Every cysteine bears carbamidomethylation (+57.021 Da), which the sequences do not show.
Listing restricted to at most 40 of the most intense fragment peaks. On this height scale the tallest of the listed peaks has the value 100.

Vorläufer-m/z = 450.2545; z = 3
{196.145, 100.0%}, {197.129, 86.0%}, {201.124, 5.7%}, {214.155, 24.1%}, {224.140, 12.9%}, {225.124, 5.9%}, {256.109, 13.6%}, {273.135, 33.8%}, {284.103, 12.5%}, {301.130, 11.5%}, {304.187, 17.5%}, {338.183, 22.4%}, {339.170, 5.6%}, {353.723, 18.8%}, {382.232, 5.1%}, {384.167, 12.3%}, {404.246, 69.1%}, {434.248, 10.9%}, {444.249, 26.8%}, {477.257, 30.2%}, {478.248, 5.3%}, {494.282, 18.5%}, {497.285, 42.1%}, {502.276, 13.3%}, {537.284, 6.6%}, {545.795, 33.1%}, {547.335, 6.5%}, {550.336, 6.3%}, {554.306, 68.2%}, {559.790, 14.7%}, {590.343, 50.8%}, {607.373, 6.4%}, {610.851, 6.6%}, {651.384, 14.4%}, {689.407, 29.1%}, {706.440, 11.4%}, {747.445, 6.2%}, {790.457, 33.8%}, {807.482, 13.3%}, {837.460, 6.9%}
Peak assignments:
* 494.282 = y3
* 607.373 = y4
* 304.187 = y4++
* 706.440 = y5
* 353.723 = y5++
* 807.482 = y6
* 404.246 = y6++
* 497.285 = y7++
* 554.306 = y8++
* 610.851 = y9++
* 477.257 = y3-NH3
* 590.343 = y4-NH3
* 689.407 = y5-NH3
* 790.457 = y6-NH3
* 545.795 = y8-NH3++
* 224.140 = b2-H2O
* 225.124 = b2-NH3
* 338.183 = b3-H2O
* 339.170 = b3-NH3
* 837.460 = b7-H2O
* 214.155 = a2
* 444.249 = p-H2O+++
* 201.124 = int TV
* 273.135 = int NW-CO
* 301.130 = int NW
Suggested sequence: QINWTVLYRR, secure
Modifications: none | Elemental formula: C62H97N19O15 | Mass error: +0.4 ppm | Bond coverage: 7 of 9 | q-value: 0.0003 | From protein: Large ribosomal subunit protein eL24 (RPL24, P83731) | Location: 48-57

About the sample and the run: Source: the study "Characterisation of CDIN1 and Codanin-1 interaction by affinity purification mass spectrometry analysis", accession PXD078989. Species sampled: Homo sapiens. The study asks which proteins interact with endogenous CDIN1, a protein mutated in congenital dyserythropoietic anaemia type I, in an erythroid cell line. It also characterises the CDIN1–Codanin-1 complex as an RNA nuclease. Affinity purification mass spectrometry used HUDEP-2 cells with endogenously 3xFLAG-tagged CDIN1, compared against untagged wild-type cells. Sample conditions: strain: HUDEP-2. The proteins were cleaved with trypsin. Instrument used: Q Exactive. Fragmentation used: HCD.